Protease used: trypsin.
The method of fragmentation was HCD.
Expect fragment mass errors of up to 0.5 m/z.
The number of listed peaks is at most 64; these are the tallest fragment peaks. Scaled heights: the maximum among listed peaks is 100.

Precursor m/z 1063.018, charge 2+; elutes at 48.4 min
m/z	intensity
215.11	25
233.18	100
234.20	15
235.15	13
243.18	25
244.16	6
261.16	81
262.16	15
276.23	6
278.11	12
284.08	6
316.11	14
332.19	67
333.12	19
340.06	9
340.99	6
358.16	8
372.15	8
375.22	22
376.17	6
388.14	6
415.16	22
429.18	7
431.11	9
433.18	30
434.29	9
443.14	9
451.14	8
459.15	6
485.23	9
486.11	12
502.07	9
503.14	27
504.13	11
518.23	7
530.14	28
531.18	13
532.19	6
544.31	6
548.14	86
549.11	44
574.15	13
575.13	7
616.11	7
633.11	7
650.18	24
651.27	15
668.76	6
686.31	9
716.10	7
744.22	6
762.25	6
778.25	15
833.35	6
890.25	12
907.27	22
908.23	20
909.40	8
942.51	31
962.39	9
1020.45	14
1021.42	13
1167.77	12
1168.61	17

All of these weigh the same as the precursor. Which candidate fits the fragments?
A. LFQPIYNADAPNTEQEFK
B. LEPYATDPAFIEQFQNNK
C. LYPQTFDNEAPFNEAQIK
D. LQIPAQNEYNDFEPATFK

The answer is B, LEPYATDPAFIEQFQNNK. Matched ions (b and y): 4 for A, 12 for B, 5 for C and 3 for D.

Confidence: 99%
Assignments:
261.16 → y2
503.14 → y4 or b4
215.11 → a2
650.18 → y5
375.22 → y3
907.27 → y7
778.25 → y6
1020.45 → y8
574.15 → b5
890.25 → y7-NH3
486.11 → y4-NH3 or b4-NH3
340.06 → b3
485.23 → b4-H2O or y4-H2O
358.16 → y3-NH3
633.11 → y5-NH3
376.17 → y3 isotope
668.76 → y11++
762.25 → a7